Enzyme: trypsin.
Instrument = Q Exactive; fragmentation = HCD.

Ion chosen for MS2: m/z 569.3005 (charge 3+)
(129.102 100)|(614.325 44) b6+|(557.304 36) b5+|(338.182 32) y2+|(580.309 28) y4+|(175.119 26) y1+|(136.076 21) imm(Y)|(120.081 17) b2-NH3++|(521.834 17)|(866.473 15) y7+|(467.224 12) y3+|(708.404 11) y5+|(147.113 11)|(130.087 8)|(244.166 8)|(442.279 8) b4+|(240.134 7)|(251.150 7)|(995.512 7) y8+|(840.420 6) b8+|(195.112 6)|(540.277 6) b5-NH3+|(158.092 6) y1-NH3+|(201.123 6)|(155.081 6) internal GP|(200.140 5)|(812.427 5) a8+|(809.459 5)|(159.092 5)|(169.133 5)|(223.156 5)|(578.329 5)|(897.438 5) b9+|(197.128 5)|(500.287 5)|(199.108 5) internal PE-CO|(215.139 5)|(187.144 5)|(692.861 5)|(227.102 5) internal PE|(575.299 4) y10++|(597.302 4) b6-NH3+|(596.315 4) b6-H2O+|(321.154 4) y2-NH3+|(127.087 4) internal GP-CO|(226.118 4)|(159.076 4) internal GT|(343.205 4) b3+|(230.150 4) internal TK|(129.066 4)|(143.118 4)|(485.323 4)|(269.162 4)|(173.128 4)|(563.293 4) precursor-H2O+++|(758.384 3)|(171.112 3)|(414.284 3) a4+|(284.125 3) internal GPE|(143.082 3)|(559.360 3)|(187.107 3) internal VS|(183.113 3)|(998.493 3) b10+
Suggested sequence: RVSVDGPEGTKIEYR
Assignment confidence: very high
Precursor error: +0.1 ppm
Precursor neutral mass: 1704.880 Da
Order not fixed by the main ion series: R1-S3